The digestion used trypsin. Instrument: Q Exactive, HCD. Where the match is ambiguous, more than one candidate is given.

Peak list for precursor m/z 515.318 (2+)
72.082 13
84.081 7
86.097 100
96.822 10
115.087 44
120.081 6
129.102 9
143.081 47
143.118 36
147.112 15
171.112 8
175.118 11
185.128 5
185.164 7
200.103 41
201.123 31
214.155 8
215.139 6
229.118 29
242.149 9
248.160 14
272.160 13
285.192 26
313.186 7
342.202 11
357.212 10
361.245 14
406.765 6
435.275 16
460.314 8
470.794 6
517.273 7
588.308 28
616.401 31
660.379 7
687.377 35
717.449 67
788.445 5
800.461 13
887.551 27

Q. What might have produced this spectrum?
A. AAGLTGVVITK
Estimated probability: 99%
Also possible: n/a

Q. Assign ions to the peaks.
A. 72.082 is V immonium | 84.081 is K-NH3 immonium | 86.097 is L/I immonium | 115.087 is a2 | 129.102 is y1-H2O | 143.081 is b2 | 143.118 is int. GL-CO | 147.112 is y1 | 171.112 is int. GL | 200.103 is b3 | 215.139 is int. LT | 242.149 is int. AGL | 248.160 is y2 | 272.160 is int. GLT | 285.192 is a4 | 313.186 is b4 | 357.212 is int. TGVV | 361.245 is y3 | 406.765 is y8-H2O²⁺ | 435.275 is y9-H2O²⁺ | 460.314 is y4 | 470.794 is y10-H2O²⁺ | 616.401 is y6 | 717.449 is y7 | 887.551 is y9

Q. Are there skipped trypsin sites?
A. No, none.

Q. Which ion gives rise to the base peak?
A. m/z: 86.097 | Ion: L/I immonium | Description: the immonium ion of leucine or isoleucine

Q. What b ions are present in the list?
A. b2, b3 and b4.

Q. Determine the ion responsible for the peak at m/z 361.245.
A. m/z 361.245 is assigned as y3, that is, the last 3 residues (ITK), charge 1+.